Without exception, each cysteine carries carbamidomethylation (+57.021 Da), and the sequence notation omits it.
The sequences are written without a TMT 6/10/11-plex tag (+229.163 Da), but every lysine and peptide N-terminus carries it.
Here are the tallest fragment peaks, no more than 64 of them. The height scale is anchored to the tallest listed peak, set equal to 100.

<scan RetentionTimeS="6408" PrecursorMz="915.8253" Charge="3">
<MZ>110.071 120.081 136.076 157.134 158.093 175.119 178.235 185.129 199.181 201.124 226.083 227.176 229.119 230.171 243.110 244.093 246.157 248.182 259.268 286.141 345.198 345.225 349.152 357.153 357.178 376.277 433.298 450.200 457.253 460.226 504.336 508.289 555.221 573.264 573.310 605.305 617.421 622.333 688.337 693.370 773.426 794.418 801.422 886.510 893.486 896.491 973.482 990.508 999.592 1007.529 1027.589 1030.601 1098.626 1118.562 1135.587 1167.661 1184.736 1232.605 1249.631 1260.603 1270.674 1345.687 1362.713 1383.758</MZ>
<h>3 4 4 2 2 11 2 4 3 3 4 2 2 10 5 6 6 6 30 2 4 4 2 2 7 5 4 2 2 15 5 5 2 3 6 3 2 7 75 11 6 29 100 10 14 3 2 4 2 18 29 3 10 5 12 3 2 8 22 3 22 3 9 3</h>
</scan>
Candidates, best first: {"DDIDLLLAGDLLNQNVTANYVAR": "99%"}
Monoisotopic mass: 2744.4548 Da | Mass error: -0.3 ppm | Matched intensity: 84% | Backbone bonds with an ion: 20 of 22 | Source protein: Stage V sporulation protein AD (spoVAD, P40869) | Species: Bacillus subtilis | Measured neutral mass: 2744.454 Da | Order not fixed by the main ion series: G9-D10
Peak labels:
* 175.119 = y1
* 246.157 = y2
* 345.225 = y3
* 508.289 = y4
* 622.333 = y5
* 693.370 = y6
* 794.418 = y7
* 893.486 = y8
* 1007.529 = y9
* 1135.587 = y10
* 1249.631 = y11
* 1362.713 = y12
* 345.198 = b1
* 460.226 = b2
* 573.310 = b3
* 688.337 = b4
* 801.422 = b5
* 1027.589 = b7
* 1098.626 = b8
* 1270.674 = b10
* 1383.758 = b11
* 158.093 = y1-NH3
* 605.305 = y5-NH3
* 990.508 = y9-NH3
* 1118.562 = y10-NH3
* 1232.605 = y11-NH3
* 1345.687 = y12-NH3
* 896.491 = b6-H2O
* 773.426 = a5
* 999.592 = a7
* 157.134 = internal LA-CO
* 185.129 = internal LA
* 199.181 = internal LL-CO
* 201.124 = internal VT
* 227.176 = internal LL
* 229.119 = internal DI
* 243.110 = internal NQ
* 244.093 = internal AGD
* 286.141 = internal GDL
* 349.152 = internal ANY
* 357.153 = internal NQN
* 357.178 = internal LAGD
* 450.200 = internal TANY
* 136.076 = Imm-Y
* 230.171 = cleaved tag

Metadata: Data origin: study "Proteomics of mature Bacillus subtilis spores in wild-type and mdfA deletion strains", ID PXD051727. Species sampled: Bacillus subtilis PY79. The sample: strain: PY79; material: mature spores; extract: high pH reversed-phase peptide fraction; fraction: 4. Enzyme used for proteolysis: trypsin. Tandem mass spectra were obtained on Orbitrap Fusion.